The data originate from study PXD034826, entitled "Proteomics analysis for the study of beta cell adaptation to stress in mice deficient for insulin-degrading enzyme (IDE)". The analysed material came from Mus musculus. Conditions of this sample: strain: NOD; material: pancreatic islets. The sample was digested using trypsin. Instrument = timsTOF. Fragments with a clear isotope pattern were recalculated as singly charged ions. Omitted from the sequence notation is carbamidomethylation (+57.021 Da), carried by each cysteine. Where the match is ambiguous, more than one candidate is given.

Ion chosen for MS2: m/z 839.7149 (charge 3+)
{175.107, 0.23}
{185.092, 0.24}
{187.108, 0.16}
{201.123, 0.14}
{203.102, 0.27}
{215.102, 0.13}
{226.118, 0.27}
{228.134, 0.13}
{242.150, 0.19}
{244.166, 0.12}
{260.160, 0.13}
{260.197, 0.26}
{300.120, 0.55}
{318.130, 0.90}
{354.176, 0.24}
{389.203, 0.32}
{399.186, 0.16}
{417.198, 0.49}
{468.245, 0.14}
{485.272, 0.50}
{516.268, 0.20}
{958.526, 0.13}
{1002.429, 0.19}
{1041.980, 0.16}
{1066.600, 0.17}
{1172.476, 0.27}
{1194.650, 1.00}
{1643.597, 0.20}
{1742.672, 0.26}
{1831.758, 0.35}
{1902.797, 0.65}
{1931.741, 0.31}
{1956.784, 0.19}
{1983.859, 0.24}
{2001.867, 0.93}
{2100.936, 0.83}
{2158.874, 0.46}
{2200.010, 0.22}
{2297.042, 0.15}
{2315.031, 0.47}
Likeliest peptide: TTDVVVAGEFDQGSDEENVQVLK and a calcium ion in place of two protons (+37.947 Da), position not fixed by the fragments (90%)
From protein: Chymotrypsinogen B (Ctrb1, Q9CR35) | Residues: 80-102 | Taxon: Mus musculus | Neutral mass: 2516.123 Da
Assignments: 175.107: a2, 185.092: b2-H2O, 187.108: DV-CO internal, 203.102: b2, 215.102: DV internal, 228.134: VQ internal, 244.166: y4++, 260.197: y2, 300.120: b3-H2O, 318.130: b3, 389.203: a4, 399.186: b4-H2O, 417.198: b4, 516.268: b5, 958.526: y8, 1172.476: b11, 1831.758: y16, 1902.797: y17, 1931.741: b18, 1983.859: y18-H2O, 2001.867: y18, 2100.936: y19, 2158.874: b20, 2200.010: y20, 2315.031: y21